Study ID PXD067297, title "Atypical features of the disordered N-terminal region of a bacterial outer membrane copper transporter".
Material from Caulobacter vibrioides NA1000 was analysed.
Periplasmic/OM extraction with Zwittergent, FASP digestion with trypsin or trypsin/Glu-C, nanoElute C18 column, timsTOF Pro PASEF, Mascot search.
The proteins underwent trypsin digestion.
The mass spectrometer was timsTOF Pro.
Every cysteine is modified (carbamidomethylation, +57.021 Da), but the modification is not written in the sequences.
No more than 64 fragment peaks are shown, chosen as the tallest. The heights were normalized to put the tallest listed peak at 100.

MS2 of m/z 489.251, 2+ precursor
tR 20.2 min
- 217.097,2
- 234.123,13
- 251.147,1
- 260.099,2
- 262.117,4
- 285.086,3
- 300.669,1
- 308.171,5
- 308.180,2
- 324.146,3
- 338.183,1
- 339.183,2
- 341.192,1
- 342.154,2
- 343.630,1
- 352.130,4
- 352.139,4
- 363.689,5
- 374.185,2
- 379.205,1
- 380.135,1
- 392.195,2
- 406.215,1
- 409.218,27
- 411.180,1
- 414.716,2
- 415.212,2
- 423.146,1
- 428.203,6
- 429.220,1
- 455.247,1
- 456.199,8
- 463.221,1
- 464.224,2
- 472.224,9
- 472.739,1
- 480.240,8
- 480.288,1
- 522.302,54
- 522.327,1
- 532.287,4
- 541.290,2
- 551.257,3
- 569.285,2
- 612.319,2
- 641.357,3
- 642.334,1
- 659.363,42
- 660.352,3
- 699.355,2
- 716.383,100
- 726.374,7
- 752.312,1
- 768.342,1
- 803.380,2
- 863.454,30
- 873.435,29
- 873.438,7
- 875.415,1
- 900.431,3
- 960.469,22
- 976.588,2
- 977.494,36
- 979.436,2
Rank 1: NFGHLAYR - 0.99
Monoisotopic mass: 976.4879 Da
Matched intensity: 69%
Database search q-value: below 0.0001
Protein match: Lactoylglutathione lyase (CCNA_01375, A0A0H3C7Y0)
Position in protein: 77-84
Taxon: Caulobacter vibrioides
Precursor neutral mass: 976.487 Da
Order not shown by the fragments: none
Peak assignments:
- 217.097,2 (?)
- 234.123,13 (a2)
- 251.147,1 (?)
- 260.099,2 (?)
- 262.117,4 (b2)
- 285.086,3 (?)
- 300.669,1 (?)
- 308.171,5 (internal-GHL)
- 308.180,2 (?)
- 324.146,3 (?)
- 338.183,1 (y2)
- 339.183,2 (?)
- 341.192,1 (?)
- 342.154,2 (internal-FGH)
- 343.630,1 (?)
- 352.130,4 (?)
- 352.139,4 (?)
- 363.689,5 (?)
- 374.185,2 (?)
- 379.205,1 (?)
- 380.135,1 (?)
- 392.195,2 (y3-NH3)
- 406.215,1 (?)
- 409.218,27 (y3)
- 411.180,1 (?)
- 414.716,2 (?)
- 415.212,2 (?)
- 423.146,1 (?)
- 428.203,6 (a4)
- 429.220,1 (?)
- 455.247,1 (?)
- 456.199,8 (b4)
- 463.221,1 (?)
- 464.224,2 (?)
- 472.224,9 (?)
- 472.739,1 (?)
- 480.240,8 (precursor-H2O²⁺)
- 480.288,1 (?)
- 522.302,54 (y4)
- 522.327,1 (?)
- 532.287,4 (?)
- 541.290,2 (a5)
- 551.257,3 (?)
- 569.285,2 (b5)
- 612.319,2 (?)
- 641.357,3 (?)
- 642.334,1 (y5-NH3)
- 659.363,42 (y5)
- 660.352,3 (?)
- 699.355,2 (y6-NH3)
- 716.383,100 (y6)
- 726.374,7 (?)
- 752.312,1 (?)
- 768.342,1 (?)
- 803.380,2 (b7)
- 863.454,30 (y7)
- 873.435,29 (?)
- 873.438,7 (?)
- 875.415,1 (?)
- 900.431,3 (?)
- 960.469,22 (?)
- 976.588,2 (?)
- 977.494,36 (precursor)
- 979.436,2 (?)